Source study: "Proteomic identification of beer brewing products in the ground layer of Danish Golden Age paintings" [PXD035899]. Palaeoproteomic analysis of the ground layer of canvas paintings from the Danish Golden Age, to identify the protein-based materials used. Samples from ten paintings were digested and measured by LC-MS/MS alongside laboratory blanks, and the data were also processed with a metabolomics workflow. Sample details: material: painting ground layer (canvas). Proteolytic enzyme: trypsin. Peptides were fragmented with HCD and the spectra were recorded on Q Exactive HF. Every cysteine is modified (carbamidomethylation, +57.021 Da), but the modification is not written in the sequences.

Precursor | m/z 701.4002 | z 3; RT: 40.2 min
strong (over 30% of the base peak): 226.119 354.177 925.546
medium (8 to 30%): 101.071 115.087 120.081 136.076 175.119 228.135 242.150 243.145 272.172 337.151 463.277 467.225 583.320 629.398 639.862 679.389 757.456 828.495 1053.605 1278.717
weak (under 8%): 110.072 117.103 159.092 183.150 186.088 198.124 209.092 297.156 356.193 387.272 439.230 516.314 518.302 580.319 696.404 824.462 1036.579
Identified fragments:
y1 +R: 175.119
y3 +VI: 387.272
y4 +E: 516.314
y5 +L: 629.398
y6 +Q: 757.456
y7 +A: 828.495
y8 +P: 925.546
y8²⁺: 463.277
y9 +Q: 1053.605
y11 +PQ: 1278.717
y11²⁺: 639.862
b2 +VQ: 228.135
b6: 583.320
b7 +I: 696.404
b8 +Q: 824.462
y9-NH3: 1036.579
y9-H2O²⁺: 518.302
internal-QG: 186.088
internal-QP-CO: 198.124
internal-QP: 226.119
internal-IQ: 242.150
internal-QPA: 297.156
internal-QPQ: 354.177
internal-GQGI: 356.193
immonium Q: 101.071
Match: VQGQGIIQPQQPAQLEVIR
Confidence: high, 99%
Modified residues: none | Elemental formula: C92H156N28O28 | Precursor mass error: +6.8 ppm | Bond coverage: 12 of 18 | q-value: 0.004 | Precursor neutral mass: 2101.179 Da | Stretches of unproven order: V1-Q2, G3-I6, P9-Q10, V17-I18